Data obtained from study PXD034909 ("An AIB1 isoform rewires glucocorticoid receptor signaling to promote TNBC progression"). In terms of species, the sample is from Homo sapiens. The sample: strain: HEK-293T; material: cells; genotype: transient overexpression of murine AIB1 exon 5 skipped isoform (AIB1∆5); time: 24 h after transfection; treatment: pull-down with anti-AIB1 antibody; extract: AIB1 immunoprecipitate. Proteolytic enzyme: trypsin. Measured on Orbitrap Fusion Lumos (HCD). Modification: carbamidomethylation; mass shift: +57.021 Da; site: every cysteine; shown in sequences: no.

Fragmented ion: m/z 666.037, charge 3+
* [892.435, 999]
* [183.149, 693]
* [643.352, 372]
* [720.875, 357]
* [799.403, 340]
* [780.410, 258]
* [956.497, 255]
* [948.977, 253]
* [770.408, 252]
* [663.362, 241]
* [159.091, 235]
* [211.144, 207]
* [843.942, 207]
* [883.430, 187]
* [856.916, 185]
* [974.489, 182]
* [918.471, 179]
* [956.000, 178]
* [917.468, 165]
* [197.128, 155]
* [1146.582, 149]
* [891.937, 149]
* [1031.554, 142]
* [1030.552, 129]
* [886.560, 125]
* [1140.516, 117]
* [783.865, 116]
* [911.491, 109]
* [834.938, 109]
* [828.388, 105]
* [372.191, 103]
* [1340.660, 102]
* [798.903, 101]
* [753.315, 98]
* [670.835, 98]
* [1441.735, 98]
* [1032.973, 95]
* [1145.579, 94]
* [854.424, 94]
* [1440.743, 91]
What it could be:
- LTLFVN[Ammonia-loss]GQPRPLESSQVK | 0.30
Peak assignments: 663.36 is y_12^2+ | 197.13 is b_2-H2O | 834.94 is y_15^2+